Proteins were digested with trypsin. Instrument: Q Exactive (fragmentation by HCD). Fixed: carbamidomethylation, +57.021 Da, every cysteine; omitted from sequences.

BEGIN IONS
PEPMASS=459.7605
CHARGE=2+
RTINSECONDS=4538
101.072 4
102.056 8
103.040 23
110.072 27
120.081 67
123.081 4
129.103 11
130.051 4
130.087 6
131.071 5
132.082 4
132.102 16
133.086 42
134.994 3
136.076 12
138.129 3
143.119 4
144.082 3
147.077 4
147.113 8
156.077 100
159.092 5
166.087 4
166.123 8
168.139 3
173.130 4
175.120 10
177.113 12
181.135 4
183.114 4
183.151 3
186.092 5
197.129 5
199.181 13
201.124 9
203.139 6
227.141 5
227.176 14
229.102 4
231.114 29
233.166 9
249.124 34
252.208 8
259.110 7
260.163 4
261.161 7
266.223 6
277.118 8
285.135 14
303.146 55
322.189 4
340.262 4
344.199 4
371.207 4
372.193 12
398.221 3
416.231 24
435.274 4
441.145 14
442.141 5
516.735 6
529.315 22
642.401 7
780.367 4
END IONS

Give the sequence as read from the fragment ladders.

Precursor m/z 459.7605 at 2+ works out to 917.506 Da neutral mass.

y ions read from the C-terminal end; the starting point is water plus a proton (19.018):
y1 156.077: +137.059 = H
y2 303.146: +147.069 = F
y3 416.231: +113.085 = L/I
y4 529.315: +113.084 = L/I
y5 642.401: +113.086 = L/I
Going from the last y ion to the whole peptide (MH+): 276.11 = a gap that may be E + F (this step gives no order)

Partial sequence: (276.11 Da)LLLFH. Each L may be isoleucine.

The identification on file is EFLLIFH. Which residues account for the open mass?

276.11: EF, 276.111 by calculation
The whole peptide comes to 917.501 Da, against 917.506 measured.

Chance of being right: 99%
Fragment matches: 102.056 a1; 110.072 imm(H); 120.081 imm(F); 156.077 y1; 199.181 internal LL-CO; 227.176 internal LL; 233.166 internal FL-CO; 249.124 a2; 259.110 b2-H2O; 261.161 internal FL; 277.118 b2; 285.135 y2-H2O; 303.146 y2; 340.262 internal LLI; 372.193 b3-H2O; 398.221 y3-H2O; 416.231 y3; 529.315 y4; 642.401 y5